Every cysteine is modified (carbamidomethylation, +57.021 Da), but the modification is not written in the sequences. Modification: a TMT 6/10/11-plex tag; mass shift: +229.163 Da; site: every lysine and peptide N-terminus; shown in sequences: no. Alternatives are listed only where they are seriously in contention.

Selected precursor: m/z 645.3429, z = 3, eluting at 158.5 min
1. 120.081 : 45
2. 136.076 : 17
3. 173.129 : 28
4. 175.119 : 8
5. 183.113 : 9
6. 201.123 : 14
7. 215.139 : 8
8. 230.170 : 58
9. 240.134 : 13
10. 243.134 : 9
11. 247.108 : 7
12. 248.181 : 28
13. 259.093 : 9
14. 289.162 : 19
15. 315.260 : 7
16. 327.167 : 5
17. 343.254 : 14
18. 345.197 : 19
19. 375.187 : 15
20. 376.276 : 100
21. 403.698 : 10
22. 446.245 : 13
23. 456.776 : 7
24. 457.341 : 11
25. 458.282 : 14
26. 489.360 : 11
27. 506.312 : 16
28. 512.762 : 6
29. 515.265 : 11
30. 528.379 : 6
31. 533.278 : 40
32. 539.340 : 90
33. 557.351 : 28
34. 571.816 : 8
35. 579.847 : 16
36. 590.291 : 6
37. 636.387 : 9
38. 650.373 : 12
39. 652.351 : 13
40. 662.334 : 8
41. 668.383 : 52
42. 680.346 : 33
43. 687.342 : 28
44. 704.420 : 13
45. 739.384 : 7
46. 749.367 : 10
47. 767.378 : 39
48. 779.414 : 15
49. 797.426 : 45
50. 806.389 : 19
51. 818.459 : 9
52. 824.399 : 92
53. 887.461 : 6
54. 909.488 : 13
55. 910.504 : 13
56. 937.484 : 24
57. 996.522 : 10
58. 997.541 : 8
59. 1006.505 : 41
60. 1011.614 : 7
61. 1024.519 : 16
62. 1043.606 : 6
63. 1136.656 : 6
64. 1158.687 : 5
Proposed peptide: DTSFSGLSLEEYK
Conf.: 99%
Modified residues: only the fixed ones
Elemental formula: C81[13C]8H138N16[15N]2O29
Monoisotopic mass: 1933.0086 Da
Precursor mass error: -0.9 ppm
Intensity explained: 73%
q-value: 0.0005
Source protein: Ubiquinol-cytochrome c reductase complex assembly factor 2 (UQCC2, Q9BRT2)
Taxon: Homo sapiens
Neutral mass: 1933.007 Da
Order taken from the database: none
Ion assignments: y1 = 376.276, y2 = 539.340, y3 = 668.383, y4 = 797.426, y5 = 910.504, y6 = 997.541, b1 = 345.197, b2 = 446.245, b3 = 533.278, b4 = 680.346, b5 = 767.378, b6 = 824.399, b7 = 937.484, b8 = 1024.519, y3-H2O = 650.373, y4-H2O = 779.414, b3-H2O = 515.265, b4-H2O = 662.334, b5-H2O = 749.367, b6-H2O = 806.389, b8-H2O = 1006.505, a4 = 652.351, a5 = 739.384, a7 = 909.488, a8 = 996.522, int. LS-CO = 173.129, int. LS-H2O = 183.113, int. LS = 201.123, int. LE-CO = 215.139, int. LE = 243.134, int. EE = 259.093, F immonium = 120.081, Y immonium = 136.076, whole tag = 230.170

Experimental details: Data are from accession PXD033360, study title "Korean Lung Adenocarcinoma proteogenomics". Sample origin: Homo sapiens. Experimental condition: material: lung tissue; clinical group: never-smoker lung adenocarcinoma without EGFR or ALK alteration; extract: tryptic peptides, high-pH reversed-phase fraction, global proteome; fraction: 12. Digestion was done with trypsin. Acquisition details: instrument Q Exactive, fragmentation HCD.